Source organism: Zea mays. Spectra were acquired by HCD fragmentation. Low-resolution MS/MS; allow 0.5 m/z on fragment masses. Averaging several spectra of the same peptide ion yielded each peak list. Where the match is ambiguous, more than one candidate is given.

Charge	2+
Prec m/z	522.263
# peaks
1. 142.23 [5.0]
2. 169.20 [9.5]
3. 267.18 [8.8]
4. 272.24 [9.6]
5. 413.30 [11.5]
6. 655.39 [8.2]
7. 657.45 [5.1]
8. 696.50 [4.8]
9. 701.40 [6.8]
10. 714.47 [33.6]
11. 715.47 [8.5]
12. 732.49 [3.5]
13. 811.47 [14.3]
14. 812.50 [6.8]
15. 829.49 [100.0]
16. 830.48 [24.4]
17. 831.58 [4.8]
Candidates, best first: {"TLDGMIEHK": "99%"}
Mods: none | Monoisotopic mass: 1042.5117 Da | Intensity explained: 81%
Peaks accounted for: 413.30 (y3) | 657.45 (y5) | 714.47 (y6) | 829.49 (y7) | 267.18 (y2-NH3) | 696.50 (y6-H2O) | 811.47 (y7-H2O) | 732.49 (a7) | 715.47 (y6 iso1) | 830.48 (y7 iso1)